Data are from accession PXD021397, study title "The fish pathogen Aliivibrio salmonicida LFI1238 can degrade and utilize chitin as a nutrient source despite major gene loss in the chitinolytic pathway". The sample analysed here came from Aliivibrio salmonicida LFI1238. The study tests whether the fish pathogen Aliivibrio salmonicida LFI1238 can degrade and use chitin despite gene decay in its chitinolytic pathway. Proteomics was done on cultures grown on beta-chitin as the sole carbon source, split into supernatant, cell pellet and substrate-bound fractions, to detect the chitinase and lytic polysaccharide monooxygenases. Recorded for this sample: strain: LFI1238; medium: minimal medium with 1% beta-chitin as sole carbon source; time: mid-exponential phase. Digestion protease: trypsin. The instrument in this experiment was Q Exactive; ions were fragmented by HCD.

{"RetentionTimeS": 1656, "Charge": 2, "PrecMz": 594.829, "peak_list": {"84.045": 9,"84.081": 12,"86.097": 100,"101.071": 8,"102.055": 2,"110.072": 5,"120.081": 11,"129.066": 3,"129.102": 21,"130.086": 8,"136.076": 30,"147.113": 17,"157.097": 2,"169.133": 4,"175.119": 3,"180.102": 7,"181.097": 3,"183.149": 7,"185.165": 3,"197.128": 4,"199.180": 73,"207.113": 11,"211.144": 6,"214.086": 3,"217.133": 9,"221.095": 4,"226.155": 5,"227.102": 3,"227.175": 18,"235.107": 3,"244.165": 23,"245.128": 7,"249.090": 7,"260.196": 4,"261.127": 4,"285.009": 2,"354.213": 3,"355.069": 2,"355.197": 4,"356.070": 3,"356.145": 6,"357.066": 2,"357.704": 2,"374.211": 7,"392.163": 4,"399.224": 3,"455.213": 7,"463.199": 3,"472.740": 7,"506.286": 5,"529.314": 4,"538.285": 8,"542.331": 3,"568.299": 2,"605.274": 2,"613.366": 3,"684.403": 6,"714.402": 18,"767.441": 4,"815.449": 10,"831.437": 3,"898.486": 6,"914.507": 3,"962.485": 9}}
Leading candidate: LPFM[Oxidation]AAAVQPK (0.90)
Mods: oxidation on M4
Formula: C55H89N13O14S
Intensity explained: 48%
Protein: Iron-containing alcohol dehydrogenase (VSAL_I1094, B6EJ51)
Protein positions: 157-167
Residues whose order the peaks leave open: A7-Q9
Matched peaks: 86.10 -> imm. L/I, 244.17 -> y(2), 129.10 -> y(1)-H2O, 147.11 -> y(1), 84.08 -> imm. K-NH3, 120.08 -> imm. F, 84.05 -> imm. Q-NH3, 538.29 -> y(10)^2, 130.09 -> y(1)-NH3, 101.07 -> imm. Q, 183.15 -> a(2), 684.40 -> y(7), 211.14 -> b(2), 226.16 -> y(2)-H2O, 506.29 -> y(10)-CH4SO^2, 392.16 -> PFM[Oxidation] internal, 355.20 -> y(3)-NH3, 767.44 -> y(8)-CH4SO, 831.44 -> y(8), 613.37 -> y(6), 463.20 -> PFM[Oxidation]A internal, 354.21 -> y(3)-H2O, 914.51 -> y(9)-CH4SO, 542.33 -> y(5), 605.27 -> PFM[Oxidation]AAA internal